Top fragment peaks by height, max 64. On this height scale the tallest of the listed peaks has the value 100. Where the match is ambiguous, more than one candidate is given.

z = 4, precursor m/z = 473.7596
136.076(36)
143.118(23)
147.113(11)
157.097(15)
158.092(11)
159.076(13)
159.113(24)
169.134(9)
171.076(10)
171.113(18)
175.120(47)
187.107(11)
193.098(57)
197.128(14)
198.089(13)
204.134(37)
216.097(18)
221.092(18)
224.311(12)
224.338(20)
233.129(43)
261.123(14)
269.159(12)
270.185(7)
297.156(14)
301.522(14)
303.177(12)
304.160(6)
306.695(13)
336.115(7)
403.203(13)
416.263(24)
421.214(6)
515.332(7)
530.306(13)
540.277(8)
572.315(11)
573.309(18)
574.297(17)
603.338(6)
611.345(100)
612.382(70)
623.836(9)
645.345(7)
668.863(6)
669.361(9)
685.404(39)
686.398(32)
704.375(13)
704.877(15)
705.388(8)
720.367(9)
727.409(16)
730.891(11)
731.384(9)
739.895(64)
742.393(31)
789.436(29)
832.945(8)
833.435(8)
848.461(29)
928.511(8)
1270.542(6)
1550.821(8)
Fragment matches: 157.097 b2, 158.092 y1-17, 175.120 y1, 198.089 GAS-18 internal, 216.097 GAS internal, 297.156 b4-18, 403.203 y3, 573.309 y5, 611.345 y10(2+), 668.863 y11(2+), 669.361 y6-17, 686.398 y6, 704.375 y12(2+), 704.877 y12(2+) 13C, 730.891 y13-18(2+), 731.384 y13-17(2+), 739.895 y13(2+), 789.436 y14(2+), 832.945 y15(2+), 928.511 y8
ID: VGASVAADHREILGINNR (confident)
Molecular formula: C79H134N28O26 | Precursor mass error: +3.6 ppm | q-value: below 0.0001 | Neutral mass: 1891.009 Da

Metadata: The biological material was derived from Streptomyces peucetius subsp. caesius. Protein cleavage by trypsin. Tandem mass spectra were obtained on Q Exactive HF by means of HCD fragmentation.